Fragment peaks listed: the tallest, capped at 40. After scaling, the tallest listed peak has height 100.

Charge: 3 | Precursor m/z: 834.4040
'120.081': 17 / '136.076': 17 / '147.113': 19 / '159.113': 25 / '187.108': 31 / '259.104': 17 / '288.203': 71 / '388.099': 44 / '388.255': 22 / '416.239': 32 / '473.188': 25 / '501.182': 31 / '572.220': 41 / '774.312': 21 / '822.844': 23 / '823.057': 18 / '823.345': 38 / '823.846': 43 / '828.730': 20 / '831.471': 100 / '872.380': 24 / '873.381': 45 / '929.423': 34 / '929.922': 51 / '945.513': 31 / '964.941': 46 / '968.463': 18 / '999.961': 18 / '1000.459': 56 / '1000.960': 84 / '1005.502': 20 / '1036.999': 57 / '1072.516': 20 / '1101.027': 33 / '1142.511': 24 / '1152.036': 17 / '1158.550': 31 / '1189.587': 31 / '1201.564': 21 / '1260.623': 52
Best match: unidentified
Measured neutral mass: 2500.190 Da

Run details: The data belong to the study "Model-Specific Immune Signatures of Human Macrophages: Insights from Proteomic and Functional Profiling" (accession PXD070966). Sample: Homo sapiens. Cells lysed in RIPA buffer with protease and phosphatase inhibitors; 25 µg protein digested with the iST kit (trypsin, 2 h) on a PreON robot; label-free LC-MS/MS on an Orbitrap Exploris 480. Conditions of this sample: material: PBMC-derived macrophages; treatment: untreated; time: 48 h; medium: RPMI-1640 with 5% human serum and M-CSF. Enzyme: trypsin. MS instrument: Orbitrap Exploris 480 | fragmentation: HCD.